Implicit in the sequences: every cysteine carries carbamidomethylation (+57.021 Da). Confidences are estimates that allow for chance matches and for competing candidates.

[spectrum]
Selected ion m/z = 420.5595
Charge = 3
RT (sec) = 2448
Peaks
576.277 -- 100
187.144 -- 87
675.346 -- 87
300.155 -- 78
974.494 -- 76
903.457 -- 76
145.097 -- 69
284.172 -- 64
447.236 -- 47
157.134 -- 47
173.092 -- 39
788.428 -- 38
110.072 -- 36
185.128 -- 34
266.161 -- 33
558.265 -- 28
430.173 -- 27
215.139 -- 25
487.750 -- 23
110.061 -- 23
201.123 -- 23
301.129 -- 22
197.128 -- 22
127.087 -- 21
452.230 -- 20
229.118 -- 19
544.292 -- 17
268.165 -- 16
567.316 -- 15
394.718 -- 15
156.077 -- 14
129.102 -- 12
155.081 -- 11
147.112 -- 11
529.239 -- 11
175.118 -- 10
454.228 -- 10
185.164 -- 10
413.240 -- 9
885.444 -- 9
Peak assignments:
- 147.112: y1 +K
- 284.172: y2 +H
- 447.236: y3 +Y
- 576.277: y4 +E
- 675.346: y5 +V
- 788.428: y6 +L
- 394.718: y6++
- 903.457: y7 +D
- 452.230: y7++
- 974.494: y8 +A
- 487.750: y8++
- 544.292: y9++ +L
- 173.092: b2 +AT
- 129.102: y1-H2O
- 266.161: y2-H2O
- 558.265: y4-H2O
- 885.444: y7-H2O
- 155.081: b2-H2O
- 268.165: b3-H2O
- 454.228: b5-H2O
- 567.316: b6-H2O
- 145.097: a2
- 157.134: internal LA-CO
- 185.128: internal LA
- 187.144: internal TL-CO
- 197.128: internal TL-H2O
- 201.123: internal DL-CO
- 215.139: internal TL
- 229.118: internal DL
- 300.155: internal LAD
- 301.129: internal YH
- 413.240: internal LADL
- 430.173: internal EYH
- 529.239: internal VEYH
- 110.072: imm(H)
Proposed peptide: ATLADLVEYHK
P(correct): 99%
Chemical formula: C57H90N14O18
Precursor error: +0.7 ppm
Protein match: SH2 domain-containing protein 4A (SH2D4A, Q9H788)
Observed mass: 1258.657 Da
Residues whose order the peaks leave open: A1-T2

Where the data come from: The sample was sourced from Homo sapiens. Fragmented by HCD.